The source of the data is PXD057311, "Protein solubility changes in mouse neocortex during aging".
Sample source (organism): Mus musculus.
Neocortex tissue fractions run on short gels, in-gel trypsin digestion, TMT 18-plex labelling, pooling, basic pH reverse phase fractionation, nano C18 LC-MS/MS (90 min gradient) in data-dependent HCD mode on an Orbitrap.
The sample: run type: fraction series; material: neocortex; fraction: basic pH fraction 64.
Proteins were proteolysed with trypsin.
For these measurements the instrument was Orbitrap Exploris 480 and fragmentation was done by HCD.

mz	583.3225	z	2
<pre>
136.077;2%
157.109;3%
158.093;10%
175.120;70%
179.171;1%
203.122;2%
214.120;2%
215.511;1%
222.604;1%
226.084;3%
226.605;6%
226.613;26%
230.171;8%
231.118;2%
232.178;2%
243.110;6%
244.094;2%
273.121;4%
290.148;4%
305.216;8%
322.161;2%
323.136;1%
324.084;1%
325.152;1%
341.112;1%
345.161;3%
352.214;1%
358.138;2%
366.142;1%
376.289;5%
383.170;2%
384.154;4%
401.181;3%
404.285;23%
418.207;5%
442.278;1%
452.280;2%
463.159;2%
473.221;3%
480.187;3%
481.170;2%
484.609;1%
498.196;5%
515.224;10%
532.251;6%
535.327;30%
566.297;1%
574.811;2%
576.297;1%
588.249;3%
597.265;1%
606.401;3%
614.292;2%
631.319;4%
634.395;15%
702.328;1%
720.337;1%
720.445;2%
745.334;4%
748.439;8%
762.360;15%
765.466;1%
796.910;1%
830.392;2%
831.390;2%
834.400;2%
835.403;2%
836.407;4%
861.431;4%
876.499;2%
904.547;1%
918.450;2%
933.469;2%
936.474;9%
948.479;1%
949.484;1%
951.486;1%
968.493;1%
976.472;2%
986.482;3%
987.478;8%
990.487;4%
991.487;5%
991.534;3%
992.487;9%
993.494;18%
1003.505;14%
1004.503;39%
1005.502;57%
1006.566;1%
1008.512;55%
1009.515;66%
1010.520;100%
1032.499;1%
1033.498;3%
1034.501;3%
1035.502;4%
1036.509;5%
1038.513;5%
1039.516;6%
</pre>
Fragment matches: 175.120 = y1 +R | 290.148 = y2 +D | 418.207 = y3 +Q | 532.251 = y4 +N | 631.319 = y5 +V | 762.360 = y6 +M | 404.285 = b1 +(tmtpro)-V | 535.327 = b2 +M | 634.395 = b3 +V | 748.439 = b4 +N | 876.499 = b5 +Q | 991.534 = b6 +D | 157.109 = y1-H2O | 158.093 = y1-NH3 | 273.121 = y2-NH3 | 401.181 = y3-NH3 | 515.224 = y4-NH3 | 614.292 = y5-NH3 | 745.334 = y6-NH3 | 376.289 = a1 | 606.401 = a3 | 720.445 = a4 | 574.811 = prec-NH3(2+) | 345.161 = internal MVN | 358.138 = internal NQD | 473.221 = internal MVNQ | 305.216 = intact tag
Leading candidate: (tmtpro)-VMVNQDR - 99%
Modifications: a TMTpro tag on the N-terminus | Mass error: +5.0 ppm | Intensity explained: 31% | Bond coverage: 6 of 6 | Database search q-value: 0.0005 | Protein's organism: Mus musculus | Measured neutral mass: 1164.630 Da